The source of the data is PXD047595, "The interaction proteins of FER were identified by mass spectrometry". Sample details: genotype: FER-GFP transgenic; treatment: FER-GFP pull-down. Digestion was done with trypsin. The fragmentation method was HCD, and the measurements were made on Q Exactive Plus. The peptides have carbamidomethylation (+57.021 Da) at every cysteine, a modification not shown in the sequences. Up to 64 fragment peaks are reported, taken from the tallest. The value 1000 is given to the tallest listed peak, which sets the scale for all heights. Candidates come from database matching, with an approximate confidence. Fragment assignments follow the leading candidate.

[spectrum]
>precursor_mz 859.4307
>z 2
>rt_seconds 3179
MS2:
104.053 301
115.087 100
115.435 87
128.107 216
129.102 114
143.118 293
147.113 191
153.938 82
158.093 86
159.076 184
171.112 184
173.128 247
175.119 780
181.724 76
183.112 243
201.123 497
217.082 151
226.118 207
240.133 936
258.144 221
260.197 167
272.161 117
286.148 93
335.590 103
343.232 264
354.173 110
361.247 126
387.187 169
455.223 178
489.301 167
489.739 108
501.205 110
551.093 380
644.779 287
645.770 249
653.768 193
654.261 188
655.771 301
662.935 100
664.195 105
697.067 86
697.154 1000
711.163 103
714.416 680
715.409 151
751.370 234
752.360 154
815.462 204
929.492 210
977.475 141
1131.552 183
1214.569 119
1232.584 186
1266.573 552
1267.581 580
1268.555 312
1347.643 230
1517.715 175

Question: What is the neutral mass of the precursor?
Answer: The calculation (m/z − 1.00728) × 2 returns 1716.847 Da.

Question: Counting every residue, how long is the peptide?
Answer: 16 residues.

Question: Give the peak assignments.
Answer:
129.102 → y1-H2O
147.113 → y1
173.128 → a2
183.112 → b2-H2O
201.123 → b2
240.133 → b3-H2O
258.144 → b3
260.197 → y2
272.161 → int TGI
343.232 → y3-H2O
361.247 → y3
387.187 → int TGID
455.223 → int TPQQ
489.301 → y4
714.416 → y6
815.462 → y7
929.492 → y8
1131.552 → y10
1347.643 → y12
1517.715 → y14

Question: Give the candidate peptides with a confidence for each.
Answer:
1) VTGIDTSDNTPQQTIK: 99%

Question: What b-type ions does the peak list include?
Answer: b2 and b3.

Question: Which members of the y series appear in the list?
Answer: y1, y2, y3, y4, y6, y7, y8, y10, y12 and y14.

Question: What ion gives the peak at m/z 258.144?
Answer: m/z 258.144 represents b3, namely the first 3 residues (VTG), charge 1+.

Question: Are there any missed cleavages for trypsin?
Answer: Missed sites: 0.